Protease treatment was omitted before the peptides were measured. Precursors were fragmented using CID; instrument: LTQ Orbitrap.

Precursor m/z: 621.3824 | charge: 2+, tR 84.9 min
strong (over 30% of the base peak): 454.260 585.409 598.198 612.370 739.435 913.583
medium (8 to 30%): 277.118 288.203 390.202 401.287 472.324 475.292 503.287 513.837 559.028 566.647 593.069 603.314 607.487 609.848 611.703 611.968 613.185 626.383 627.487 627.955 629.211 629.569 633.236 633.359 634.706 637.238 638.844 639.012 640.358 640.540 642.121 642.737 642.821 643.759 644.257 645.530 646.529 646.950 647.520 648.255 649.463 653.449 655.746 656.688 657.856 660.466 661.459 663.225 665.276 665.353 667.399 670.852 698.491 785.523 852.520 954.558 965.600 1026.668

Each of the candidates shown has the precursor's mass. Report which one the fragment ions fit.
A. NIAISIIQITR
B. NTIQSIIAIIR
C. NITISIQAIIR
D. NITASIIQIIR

B, sequence NTIQSIIAIIR. Matches (b and y ions) = 1 for A, 10 for B, 5 for C and 4 for D.

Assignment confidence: 0.99
Labelled peaks: {"288.203": "y2", "401.287": "y3", "472.324": "y4", "513.837": "y9^2", "585.409": "y5", "698.491": "y6", "785.523": "y7", "913.583": "y8", "954.558": "b9", "1026.668": "y9"}